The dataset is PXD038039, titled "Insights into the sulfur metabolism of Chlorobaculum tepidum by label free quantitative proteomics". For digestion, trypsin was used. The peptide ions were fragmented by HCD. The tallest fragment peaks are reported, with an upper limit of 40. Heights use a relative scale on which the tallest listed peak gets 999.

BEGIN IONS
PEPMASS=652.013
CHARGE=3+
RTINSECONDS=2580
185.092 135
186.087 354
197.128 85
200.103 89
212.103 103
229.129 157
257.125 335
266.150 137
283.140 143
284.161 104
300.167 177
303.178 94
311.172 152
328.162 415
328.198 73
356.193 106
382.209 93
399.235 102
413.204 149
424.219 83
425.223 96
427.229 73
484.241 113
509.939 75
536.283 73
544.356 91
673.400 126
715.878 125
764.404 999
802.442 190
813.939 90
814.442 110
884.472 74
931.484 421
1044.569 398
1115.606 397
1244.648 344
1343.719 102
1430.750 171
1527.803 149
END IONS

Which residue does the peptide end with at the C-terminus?
R (arginine).

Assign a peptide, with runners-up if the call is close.
* AGGAAVPSVEALEEEIKQR (confidence 99%)

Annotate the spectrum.
  185.092 internal-PS
  186.087 b(3)
  197.128 internal-VP
  200.103 internal-GAA
  229.129 a(4)
  257.125 b(4)
  266.150 internal-VPS-H2O
  284.161 internal-VPS
  300.167 a(5)
  303.178 y(2)
  328.162 b(5)
  328.198 y(5)-H2O²⁺
  399.235 a(6)
  413.204 internal-PSVE
  427.229 b(6)
  484.241 internal-PSVEA
  544.356 y(4)
  673.400 y(5)
  715.878 y(12)²⁺
  764.404 y(13)²⁺
  802.442 y(6)
  813.939 y(14)²⁺
  814.442 y(14)²⁺ iso1
  931.484 y(7)
  1044.569 y(8)
  1115.606 y(9)
  1244.648 y(10)
  1343.719 y(11)
  1430.750 y(12)
  1527.803 y(13)

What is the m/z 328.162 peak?
The peak at m/z 328.162 is assigned to b(5), which represents the first 5 residues (AGGAA), charge 1+.

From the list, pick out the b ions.
b3, b4, b5 and b6.

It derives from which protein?
Cytidylate kinase (cmk, Q8KFN6), residues 169 to 187.

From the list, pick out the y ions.
y2, y4, y5, y6, y7, y8, y9, y10, y11, y12, y13 and y14.